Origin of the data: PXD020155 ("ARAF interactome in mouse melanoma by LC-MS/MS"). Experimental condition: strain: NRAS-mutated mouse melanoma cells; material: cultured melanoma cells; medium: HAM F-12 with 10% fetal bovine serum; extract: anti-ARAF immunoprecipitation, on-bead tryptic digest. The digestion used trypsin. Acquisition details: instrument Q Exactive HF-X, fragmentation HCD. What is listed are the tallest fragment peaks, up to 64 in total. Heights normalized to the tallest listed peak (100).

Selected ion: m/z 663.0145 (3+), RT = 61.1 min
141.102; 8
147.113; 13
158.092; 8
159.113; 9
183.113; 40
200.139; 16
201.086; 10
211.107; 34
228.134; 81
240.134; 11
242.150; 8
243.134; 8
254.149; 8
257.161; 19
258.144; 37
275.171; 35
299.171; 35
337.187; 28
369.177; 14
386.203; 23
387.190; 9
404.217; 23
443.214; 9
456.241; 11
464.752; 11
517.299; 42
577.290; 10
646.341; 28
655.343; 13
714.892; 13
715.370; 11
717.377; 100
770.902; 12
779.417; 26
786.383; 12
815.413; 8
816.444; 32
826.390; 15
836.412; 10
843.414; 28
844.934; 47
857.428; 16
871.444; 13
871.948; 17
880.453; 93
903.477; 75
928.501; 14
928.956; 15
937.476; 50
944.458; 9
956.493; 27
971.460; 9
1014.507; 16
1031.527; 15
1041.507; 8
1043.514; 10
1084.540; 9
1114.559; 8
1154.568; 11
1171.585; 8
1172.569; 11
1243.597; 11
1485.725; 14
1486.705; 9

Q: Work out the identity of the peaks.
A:
147.113	y1
200.139	a2
201.086	internal AE
211.107	b2-NH3
228.134	b2
242.150	internal QL
243.134	internal EL
257.161	y2-H2O
258.144	y2-NH3
275.171	y2
299.171	b3
386.203	y3-H2O
387.190	y3-NH3
404.217	y3
443.214	internal AELE
517.299	y4
577.290	b10-H2O++
646.341	y5
714.892	y12++
717.377	y6
770.902	y13-NH3++
779.417	y13++
815.413	a7
816.444	y7
826.390	b7-NH3
843.414	b7
844.934	y14++
871.444	y15-H2O++
871.948	y15-NH3++
880.453	y15++
903.477	y8
928.501	a8
928.956	y16-NH3++
937.476	y16++
956.493	b8
1014.507	y9-NH3
1031.527	y9
1154.568	b10-NH3
1171.585	b10

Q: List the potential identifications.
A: LNAMERQLQSVAELEQK
Estimated probability: 0.99

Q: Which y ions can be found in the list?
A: y1, y2, y3, y4, y5, y6, y7, y8, y9, y12, y13, y14, y15 and y16.

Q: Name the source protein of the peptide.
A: HECT domain E3 ubiquitin protein ligase 4 (Hectd4, E9Q2E4), residues 1374 to 1390.

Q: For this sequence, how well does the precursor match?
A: Taking 663.0141 as the calculated m/z, the error equals +0.6 ppm.

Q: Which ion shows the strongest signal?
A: At m/z 717.377: y6, corresponding to the last 6 residues (AELEQK), charge 1+.